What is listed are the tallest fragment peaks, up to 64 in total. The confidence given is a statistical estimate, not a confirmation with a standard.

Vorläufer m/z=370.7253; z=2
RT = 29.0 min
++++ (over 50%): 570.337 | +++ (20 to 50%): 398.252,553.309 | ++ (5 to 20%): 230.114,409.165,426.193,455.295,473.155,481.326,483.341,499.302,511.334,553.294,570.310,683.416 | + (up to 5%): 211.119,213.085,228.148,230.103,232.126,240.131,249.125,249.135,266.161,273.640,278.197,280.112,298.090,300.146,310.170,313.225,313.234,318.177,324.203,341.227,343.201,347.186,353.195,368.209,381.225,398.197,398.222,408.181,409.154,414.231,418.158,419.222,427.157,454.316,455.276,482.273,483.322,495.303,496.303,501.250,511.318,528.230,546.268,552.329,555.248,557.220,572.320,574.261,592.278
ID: GIARPNL (prob. 50%); alternatively GIARPNI (prob. 50%)
The sequence fits with Ile and with Leu.
Assigned peaks for the leading candidate:
AR internal: 228.148
y3: 343.201
b4-NH3: 381.225
b4: 398.252
y4-NH3: 482.273
b5: 495.303
y4: 499.302
y5-NH3: 553.309
y5: 570.337
y6: 683.416

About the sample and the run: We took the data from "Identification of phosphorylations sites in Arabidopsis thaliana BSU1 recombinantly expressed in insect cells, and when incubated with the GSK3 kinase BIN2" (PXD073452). Material from Arabidopsis thaliana was analysed. The protease used was chymotrypsin.